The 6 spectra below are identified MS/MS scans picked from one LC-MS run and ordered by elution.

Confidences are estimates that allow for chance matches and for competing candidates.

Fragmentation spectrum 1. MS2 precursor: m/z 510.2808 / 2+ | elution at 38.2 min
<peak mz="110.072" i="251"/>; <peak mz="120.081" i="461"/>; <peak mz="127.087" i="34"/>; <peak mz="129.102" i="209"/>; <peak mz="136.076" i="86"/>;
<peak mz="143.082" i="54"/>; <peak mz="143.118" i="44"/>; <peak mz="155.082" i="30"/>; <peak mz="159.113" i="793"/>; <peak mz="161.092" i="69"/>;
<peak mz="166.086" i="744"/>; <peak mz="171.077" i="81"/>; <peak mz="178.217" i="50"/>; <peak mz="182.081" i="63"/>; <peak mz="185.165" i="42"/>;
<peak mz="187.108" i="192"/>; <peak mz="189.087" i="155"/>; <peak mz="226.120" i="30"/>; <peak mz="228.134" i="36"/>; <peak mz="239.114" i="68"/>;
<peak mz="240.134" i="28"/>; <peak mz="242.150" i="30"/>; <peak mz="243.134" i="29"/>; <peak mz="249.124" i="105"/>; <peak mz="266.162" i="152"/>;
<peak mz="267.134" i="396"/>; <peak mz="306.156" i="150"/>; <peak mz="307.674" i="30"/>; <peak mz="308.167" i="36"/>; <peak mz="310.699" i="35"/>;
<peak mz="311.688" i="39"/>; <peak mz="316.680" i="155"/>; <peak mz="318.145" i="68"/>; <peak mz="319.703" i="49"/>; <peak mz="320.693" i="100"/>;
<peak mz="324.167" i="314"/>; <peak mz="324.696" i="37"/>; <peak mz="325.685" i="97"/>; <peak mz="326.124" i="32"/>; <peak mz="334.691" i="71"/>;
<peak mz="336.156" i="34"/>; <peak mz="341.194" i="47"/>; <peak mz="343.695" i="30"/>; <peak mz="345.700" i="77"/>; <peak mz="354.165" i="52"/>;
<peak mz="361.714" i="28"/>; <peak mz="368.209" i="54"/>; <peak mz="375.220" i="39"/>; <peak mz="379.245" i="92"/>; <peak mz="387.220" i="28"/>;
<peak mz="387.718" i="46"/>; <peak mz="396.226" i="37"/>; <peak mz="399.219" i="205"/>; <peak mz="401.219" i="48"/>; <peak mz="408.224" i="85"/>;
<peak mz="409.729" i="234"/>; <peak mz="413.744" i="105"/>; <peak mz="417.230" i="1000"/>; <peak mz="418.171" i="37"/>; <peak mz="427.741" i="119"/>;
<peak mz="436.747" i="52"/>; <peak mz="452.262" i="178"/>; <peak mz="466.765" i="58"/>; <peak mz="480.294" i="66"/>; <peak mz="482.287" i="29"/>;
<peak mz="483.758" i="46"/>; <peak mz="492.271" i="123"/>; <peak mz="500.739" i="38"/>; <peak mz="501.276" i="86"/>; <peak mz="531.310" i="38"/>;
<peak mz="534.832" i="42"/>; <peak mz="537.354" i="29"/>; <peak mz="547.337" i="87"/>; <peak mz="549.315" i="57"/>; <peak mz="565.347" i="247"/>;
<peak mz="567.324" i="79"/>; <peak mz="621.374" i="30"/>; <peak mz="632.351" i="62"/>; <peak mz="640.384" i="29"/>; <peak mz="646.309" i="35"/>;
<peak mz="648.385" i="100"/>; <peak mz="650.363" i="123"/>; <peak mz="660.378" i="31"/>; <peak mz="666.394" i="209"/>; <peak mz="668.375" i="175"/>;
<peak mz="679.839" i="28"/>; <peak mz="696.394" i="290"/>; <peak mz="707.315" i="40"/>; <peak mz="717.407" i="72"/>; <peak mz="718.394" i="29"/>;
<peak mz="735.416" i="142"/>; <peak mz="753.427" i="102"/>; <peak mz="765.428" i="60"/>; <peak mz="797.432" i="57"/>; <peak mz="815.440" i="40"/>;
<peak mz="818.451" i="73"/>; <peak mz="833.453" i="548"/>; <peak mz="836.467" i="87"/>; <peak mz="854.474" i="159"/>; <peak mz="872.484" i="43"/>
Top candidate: SVHKITSTF
Certainty: very strong, 99%
Organism: Homo sapiens | Neutral mass: 1018.547 Da
Marked peaks:
166.086  y1
267.134  y2
354.165  y3
696.394  y6
833.453  y7
417.230  y7++
466.765  y8++
187.108  b2
324.167  b3
452.262  b4
565.347  b5
666.394  b6
753.427  b7
854.474  b8
427.741  b8++
249.124  y2-H2O
336.156  y3-H2O
815.440  y7-H2O
408.224  y7-H2O++
306.156  b3-H2O
547.337  b5-H2O
648.385  b6-H2O
324.696  b6-H2O++
735.416  b7-H2O
368.209  b7-H2O++
836.467  b8-H2O
159.113  a2
537.354  a5
501.276  p-H2O++
161.092  internal-TS-CO
171.077  internal-TS-H2O
189.087  internal-TS
266.162  internal-HK
379.245  internal-HKI
480.294  internal-HKIT
110.072  H immonium
120.081  F immonium

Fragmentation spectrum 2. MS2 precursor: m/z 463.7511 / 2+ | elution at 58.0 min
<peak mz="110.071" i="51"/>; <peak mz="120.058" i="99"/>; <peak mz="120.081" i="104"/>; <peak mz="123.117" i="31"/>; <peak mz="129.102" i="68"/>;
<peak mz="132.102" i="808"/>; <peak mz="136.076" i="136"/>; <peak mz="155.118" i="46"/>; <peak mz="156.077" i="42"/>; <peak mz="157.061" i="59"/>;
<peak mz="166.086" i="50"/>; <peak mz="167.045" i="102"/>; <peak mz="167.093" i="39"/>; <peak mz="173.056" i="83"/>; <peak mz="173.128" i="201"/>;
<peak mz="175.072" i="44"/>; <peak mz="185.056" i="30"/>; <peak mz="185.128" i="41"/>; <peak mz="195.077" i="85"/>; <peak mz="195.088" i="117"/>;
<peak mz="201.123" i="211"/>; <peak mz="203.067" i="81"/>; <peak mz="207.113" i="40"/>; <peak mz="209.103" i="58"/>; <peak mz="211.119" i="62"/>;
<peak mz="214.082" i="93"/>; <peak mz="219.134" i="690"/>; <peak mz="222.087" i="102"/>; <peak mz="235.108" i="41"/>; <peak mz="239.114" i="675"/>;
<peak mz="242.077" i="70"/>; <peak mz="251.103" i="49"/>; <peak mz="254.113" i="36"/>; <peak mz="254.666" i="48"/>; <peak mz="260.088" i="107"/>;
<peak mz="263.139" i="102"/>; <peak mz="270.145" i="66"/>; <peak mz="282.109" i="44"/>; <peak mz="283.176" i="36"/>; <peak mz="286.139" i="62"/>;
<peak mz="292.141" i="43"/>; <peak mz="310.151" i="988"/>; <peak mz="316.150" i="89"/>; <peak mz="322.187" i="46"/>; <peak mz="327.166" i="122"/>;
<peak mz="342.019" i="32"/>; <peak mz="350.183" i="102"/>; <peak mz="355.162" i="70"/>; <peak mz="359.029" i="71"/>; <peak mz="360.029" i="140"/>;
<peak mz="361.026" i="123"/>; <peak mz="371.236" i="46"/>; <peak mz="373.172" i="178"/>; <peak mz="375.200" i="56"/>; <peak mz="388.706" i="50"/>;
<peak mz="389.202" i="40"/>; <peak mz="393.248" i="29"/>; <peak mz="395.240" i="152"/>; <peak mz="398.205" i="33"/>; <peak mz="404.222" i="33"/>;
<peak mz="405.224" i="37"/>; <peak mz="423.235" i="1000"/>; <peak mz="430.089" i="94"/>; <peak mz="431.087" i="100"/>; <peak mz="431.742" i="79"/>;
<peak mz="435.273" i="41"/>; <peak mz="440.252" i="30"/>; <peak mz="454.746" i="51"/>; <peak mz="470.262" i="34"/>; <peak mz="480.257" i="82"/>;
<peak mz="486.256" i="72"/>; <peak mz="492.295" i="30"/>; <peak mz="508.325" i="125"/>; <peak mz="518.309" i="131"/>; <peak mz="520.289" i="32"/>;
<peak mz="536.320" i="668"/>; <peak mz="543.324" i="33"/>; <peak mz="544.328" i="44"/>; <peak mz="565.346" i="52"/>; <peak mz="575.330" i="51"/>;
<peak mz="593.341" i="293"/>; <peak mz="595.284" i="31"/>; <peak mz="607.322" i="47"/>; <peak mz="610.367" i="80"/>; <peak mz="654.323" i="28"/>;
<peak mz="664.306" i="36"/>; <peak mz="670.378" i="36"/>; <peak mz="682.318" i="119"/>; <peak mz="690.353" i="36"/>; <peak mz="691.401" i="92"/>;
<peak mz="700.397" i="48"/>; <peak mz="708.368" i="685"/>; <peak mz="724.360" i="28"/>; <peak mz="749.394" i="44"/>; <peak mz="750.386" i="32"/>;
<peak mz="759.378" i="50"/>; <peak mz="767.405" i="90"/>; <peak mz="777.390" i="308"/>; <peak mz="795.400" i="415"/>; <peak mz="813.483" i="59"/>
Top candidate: THALLGDSL
Certainty: very strong, 99%
Organism: Homo sapiens | Neutral mass: 925.488 Da
Marked peaks:
132.102  y1
219.134  y2
239.114  b2
310.151  b3
423.235  b4
536.320  b5
593.341  b6
708.368  b7
795.400  b8
398.205  b8++
201.123  y2-H2O
316.150  y3-H2O
373.172  y4-H2O
486.256  y5-H2O
670.378  y7-H2O
404.222  y8-H2O++
292.141  b3-H2O
405.224  b4-H2O
518.309  b5-H2O
575.330  b6-H2O
690.353  b7-H2O
777.390  b8-H2O
389.202  b8-H2O++
211.119  a2
395.240  a4
508.325  a5
565.346  a6
767.405  a8
454.746  p-H2O++
173.056  internal-GD
175.072  internal-DS-CO
185.056  internal-DS-H2O
185.128  internal-AL
203.067  internal-DS
209.103  internal-HA
242.077  internal-GDS-H2O
260.088  internal-GDS
286.139  internal-LGD
322.187  internal-HAL
435.273  internal-HALL
110.071  H immonium

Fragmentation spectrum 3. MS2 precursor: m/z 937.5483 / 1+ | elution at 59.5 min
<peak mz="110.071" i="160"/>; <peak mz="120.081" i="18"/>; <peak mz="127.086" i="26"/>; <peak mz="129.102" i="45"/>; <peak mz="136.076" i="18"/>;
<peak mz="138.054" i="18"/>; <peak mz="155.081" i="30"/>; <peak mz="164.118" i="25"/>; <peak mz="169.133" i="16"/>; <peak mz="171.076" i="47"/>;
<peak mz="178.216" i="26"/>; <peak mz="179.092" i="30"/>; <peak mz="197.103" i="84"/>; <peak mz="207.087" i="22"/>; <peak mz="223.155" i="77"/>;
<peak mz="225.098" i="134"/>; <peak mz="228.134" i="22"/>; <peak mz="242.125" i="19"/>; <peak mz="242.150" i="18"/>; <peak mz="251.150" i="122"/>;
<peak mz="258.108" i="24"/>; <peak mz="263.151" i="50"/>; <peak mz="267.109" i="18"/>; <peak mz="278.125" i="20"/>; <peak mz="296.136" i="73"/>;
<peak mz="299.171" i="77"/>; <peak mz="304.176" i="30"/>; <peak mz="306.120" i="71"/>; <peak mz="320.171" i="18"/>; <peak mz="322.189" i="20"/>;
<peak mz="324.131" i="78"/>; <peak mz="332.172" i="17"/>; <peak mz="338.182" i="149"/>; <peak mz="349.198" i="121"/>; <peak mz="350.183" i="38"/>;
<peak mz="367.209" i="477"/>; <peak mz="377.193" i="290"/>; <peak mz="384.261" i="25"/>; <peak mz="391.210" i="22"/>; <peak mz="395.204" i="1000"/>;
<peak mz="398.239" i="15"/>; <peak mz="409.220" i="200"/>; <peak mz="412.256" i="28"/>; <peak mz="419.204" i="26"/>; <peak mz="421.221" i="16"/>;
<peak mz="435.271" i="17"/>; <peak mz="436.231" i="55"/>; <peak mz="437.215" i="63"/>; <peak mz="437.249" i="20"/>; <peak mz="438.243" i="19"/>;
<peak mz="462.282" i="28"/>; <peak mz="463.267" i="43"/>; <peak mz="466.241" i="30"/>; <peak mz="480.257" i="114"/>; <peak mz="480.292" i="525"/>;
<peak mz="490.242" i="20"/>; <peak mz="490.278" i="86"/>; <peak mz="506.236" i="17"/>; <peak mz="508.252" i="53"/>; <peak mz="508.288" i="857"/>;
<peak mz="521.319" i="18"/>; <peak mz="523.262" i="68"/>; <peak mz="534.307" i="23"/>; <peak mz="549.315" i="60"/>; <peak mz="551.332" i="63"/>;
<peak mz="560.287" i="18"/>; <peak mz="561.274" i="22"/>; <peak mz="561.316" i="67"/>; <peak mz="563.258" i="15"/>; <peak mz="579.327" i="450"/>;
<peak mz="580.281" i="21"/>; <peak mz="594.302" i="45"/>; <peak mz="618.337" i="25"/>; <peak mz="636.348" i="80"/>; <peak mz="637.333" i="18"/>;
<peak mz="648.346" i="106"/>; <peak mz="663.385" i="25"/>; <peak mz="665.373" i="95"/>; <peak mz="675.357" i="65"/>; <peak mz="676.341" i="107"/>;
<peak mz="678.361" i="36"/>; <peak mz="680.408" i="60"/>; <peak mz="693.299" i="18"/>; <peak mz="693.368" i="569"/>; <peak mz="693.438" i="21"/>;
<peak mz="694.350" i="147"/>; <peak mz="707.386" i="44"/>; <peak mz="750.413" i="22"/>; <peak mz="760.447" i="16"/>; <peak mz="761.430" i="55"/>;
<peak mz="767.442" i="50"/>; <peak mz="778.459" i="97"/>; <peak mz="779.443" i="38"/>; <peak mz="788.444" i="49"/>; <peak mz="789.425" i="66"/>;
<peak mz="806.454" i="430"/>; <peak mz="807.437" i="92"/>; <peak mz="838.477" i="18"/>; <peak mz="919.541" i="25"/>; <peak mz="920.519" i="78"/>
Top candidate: VASHIANIL
Certainty: very strong, 99%
Organism: Homo sapiens | Neutral mass: 936.541 Da
Marked peaks:
680.408  y6
767.442  y7
838.477  y8
395.204  b4
508.288  b5
579.327  b6
693.368  b7
806.454  b8
412.256  y4-H2O
663.385  y6-NH3
750.413  y7-NH3
377.193  b4-H2O
490.278  b5-H2O
561.316  b6-H2O
675.357  b7-H2O
676.341  b7-NH3
788.444  b8-H2O
789.425  b8-NH3
367.209  a4
480.292  a5
551.332  a6
665.373  a7
778.459  a8
919.541  p-H2O
920.519  p-NH3
197.103  internal-SH-CO
207.087  internal-SH-H2O
223.155  internal-HI-CO
225.098  internal-SH
228.134  internal-NI
251.150  internal-HI
278.125  internal-ASH-H2O
296.136  internal-ASH
299.171  internal-IAN
320.171  internal-SHI-H2O
322.189  internal-HIA
338.182  internal-SHI
409.220  internal-ASHI
436.231  internal-HIAN
110.071  H immonium

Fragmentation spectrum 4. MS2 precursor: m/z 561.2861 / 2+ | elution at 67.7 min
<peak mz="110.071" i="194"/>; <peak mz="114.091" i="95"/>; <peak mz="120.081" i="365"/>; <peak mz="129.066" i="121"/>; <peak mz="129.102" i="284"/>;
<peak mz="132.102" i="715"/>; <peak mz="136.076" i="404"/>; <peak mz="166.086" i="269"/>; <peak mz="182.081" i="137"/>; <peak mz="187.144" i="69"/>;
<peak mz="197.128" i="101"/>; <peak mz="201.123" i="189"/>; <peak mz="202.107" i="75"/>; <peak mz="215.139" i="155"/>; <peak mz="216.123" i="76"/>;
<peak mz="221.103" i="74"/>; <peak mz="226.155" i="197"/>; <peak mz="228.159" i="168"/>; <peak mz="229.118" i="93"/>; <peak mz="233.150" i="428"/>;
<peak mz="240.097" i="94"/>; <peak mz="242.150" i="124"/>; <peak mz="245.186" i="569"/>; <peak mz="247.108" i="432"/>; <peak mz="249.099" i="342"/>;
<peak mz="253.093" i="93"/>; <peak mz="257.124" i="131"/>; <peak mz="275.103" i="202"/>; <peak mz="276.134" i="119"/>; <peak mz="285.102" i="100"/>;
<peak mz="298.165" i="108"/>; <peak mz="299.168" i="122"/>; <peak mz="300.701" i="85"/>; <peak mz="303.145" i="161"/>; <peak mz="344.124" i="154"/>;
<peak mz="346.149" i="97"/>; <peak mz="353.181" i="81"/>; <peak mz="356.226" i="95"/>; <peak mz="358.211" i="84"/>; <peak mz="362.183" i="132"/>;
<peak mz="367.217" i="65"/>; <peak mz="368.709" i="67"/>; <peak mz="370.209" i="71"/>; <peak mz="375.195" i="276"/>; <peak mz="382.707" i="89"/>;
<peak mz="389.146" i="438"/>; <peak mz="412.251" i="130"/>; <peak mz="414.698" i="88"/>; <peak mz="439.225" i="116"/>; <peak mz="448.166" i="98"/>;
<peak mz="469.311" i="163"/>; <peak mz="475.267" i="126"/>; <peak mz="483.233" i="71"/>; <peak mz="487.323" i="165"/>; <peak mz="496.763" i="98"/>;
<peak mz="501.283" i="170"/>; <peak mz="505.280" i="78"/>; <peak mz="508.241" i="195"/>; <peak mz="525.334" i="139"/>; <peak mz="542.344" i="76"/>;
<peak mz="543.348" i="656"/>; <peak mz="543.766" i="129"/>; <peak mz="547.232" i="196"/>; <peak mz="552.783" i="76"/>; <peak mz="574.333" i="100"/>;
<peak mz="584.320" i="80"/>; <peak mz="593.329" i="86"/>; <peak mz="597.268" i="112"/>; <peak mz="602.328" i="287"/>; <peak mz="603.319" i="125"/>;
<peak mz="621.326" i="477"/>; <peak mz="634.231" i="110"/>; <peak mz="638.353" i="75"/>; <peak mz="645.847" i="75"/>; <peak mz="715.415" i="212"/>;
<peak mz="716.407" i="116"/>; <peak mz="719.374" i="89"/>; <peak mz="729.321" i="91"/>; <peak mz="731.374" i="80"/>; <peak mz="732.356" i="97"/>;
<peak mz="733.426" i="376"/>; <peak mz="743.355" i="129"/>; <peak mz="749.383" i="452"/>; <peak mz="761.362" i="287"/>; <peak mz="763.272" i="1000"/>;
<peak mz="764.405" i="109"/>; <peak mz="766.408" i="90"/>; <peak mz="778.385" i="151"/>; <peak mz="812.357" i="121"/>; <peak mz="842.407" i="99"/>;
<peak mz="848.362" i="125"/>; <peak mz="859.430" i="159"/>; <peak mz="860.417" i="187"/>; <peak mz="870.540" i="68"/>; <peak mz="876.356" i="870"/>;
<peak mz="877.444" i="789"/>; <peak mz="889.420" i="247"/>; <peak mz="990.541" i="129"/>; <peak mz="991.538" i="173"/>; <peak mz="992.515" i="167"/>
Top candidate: [Gln->pyro-Glu]-QYNPKFQTL
Certainty: very strong, 99%
Neutral mass: 1120.558 Da
Marked peaks:
132.102  y1
233.150  y2
733.426  y6
367.217  y6++
275.103  b2
389.146  b3
761.362  b6
889.420  b7
114.091  y1-H2O
215.139  y2-H2O
715.415  y6-H2O
358.211  y6-H2O++
992.515  y8-H2O
496.763  y8-H2O++
597.268  b5-NH3
743.355  b6-H2O
247.108  a2
501.283  internal-PKFQ
505.280  internal-KFQT
602.328  internal-PKFQT
120.081  F immonium
136.076  Y immonium

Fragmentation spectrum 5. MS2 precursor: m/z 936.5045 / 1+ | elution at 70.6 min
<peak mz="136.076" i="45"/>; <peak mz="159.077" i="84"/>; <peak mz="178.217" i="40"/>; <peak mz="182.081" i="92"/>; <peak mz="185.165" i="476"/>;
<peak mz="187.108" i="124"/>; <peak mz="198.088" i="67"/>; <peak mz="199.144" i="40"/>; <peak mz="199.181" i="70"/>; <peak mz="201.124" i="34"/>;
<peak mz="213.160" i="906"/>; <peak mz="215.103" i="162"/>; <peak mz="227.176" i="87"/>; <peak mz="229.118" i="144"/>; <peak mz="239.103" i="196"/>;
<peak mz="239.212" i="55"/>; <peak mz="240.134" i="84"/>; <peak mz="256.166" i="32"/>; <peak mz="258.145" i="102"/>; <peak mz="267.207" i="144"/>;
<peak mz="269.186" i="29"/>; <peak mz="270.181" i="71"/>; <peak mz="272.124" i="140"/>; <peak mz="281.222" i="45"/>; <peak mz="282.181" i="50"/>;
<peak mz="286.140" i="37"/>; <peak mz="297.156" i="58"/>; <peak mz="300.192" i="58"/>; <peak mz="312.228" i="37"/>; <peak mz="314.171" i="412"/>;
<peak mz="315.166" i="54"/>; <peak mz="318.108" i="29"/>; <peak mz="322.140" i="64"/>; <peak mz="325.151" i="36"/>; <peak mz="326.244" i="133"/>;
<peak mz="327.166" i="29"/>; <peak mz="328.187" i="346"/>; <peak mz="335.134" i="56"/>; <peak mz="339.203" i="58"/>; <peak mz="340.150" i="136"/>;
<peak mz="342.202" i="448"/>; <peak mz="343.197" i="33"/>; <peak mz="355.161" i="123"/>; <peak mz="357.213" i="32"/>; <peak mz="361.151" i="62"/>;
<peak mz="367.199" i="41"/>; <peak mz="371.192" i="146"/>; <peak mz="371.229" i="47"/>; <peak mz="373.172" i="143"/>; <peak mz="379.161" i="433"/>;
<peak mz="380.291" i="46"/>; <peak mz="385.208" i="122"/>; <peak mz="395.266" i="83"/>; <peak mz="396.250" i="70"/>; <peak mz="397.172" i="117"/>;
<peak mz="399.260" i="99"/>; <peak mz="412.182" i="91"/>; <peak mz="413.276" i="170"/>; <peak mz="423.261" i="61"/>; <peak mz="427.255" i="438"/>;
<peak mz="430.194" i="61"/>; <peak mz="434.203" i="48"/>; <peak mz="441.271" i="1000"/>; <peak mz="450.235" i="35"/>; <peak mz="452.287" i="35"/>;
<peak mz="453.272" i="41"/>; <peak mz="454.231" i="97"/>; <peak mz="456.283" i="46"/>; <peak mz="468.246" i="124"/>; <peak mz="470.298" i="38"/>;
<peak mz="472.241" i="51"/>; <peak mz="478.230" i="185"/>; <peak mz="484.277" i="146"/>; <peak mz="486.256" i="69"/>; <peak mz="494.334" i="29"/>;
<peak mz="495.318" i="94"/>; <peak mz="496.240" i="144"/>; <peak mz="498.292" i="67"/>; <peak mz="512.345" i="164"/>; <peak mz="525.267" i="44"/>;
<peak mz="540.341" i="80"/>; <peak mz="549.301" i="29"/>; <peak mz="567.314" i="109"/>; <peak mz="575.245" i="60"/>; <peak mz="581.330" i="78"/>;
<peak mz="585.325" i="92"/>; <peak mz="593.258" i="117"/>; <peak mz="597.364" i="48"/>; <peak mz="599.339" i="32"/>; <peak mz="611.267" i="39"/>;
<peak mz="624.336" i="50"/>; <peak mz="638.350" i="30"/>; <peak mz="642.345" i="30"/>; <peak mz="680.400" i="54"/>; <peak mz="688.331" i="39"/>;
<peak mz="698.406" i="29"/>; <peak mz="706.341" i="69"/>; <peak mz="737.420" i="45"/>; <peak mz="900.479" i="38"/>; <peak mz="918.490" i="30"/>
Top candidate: VLIDVGTGY
Certainty: very strong, 99%
Organism: Homo sapiens | Neutral mass: 935.497 Da
Marked peaks:
182.081  y1
239.103  y2
340.150  y3
397.172  y4
496.240  y5
611.267  y6
213.160  b2
326.244  b3
441.271  b4
540.341  b5
597.364  b6
698.406  b7
322.140  y3-H2O
379.161  y4-H2O
478.230  y5-H2O
593.258  y6-H2O
706.341  y7-H2O
423.261  b4-H2O
680.400  b7-H2O
737.420  b8-H2O
185.165  a2
413.276  a4
512.345  a5
918.490  p-H2O
240.134  internal-VGT-H2O
258.145  internal-VGT
272.124  internal-DVG
315.166  internal-VGTG
328.187  internal-IDV
342.202  internal-LID
373.172  internal-DVGT
385.208  internal-IDVG
136.076  Y immonium

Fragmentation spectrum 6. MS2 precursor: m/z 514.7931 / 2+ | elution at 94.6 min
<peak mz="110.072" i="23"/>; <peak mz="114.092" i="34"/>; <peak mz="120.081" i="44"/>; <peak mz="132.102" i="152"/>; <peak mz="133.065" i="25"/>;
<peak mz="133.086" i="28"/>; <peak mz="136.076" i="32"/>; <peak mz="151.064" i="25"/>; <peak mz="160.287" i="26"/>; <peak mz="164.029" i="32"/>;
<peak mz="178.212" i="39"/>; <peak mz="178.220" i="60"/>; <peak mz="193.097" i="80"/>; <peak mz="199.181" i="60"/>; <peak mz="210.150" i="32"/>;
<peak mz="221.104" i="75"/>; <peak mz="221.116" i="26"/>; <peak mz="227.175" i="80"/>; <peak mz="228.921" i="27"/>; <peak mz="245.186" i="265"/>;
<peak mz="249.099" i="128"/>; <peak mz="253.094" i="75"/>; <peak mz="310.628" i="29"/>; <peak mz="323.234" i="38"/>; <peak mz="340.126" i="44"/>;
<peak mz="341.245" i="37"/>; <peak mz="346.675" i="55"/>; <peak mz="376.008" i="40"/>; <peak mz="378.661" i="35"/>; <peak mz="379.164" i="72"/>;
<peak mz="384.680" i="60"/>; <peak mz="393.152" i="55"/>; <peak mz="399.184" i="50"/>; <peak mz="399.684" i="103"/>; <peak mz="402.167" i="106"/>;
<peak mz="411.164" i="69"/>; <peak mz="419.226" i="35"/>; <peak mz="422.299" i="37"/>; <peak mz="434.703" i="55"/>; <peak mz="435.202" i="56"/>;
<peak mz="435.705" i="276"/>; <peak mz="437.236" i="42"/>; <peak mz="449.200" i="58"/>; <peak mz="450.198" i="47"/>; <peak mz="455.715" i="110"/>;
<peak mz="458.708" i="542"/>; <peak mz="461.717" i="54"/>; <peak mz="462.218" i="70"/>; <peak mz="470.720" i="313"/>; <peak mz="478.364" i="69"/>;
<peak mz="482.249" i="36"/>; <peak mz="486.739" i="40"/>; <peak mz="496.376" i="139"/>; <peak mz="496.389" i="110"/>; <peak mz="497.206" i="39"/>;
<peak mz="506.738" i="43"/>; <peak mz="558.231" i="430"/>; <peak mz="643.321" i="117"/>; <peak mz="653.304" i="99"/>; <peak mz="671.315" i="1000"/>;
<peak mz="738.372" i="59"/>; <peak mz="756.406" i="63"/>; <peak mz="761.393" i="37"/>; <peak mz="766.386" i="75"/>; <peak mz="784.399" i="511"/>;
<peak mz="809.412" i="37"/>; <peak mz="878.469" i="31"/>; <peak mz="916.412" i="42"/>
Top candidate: DHSAFIILL
Certainty: very strong, 99%
Organism: Homo sapiens | Neutral mass: 1027.572 Da
Marked peaks:
132.102  y1
245.186  y2
253.094  b2
340.126  b3
411.164  b4
558.231  b5
671.315  b6
784.399  b7
114.092  y1-H2O
227.175  y2-H2O
393.152  b4-H2O
653.304  b6-H2O
766.386  b7-H2O
643.321  a6
756.406  a7
419.226  internal-SAFI
110.072  H immonium
120.081  F immonium

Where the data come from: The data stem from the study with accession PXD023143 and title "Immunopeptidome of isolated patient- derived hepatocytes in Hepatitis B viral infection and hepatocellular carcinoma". In terms of species, the sample is from Homo sapiens. HLA-I immunoprecipitation from isolated hepatocytes; peptides eluted with 0.15% TFA, 10 kDa filtered, C18/HLB desalted; nanoLC (50 cm C18, 2 h gradient) on Orbitrap Fusion Lumos, positive mode, DDA with HCD fragmentation. Experimental condition: extract: HLA-I bound peptides (immunoprecipitation). Enzyme field: none; sample not digested. Acquired on Orbitrap Fusion Lumos with HCD.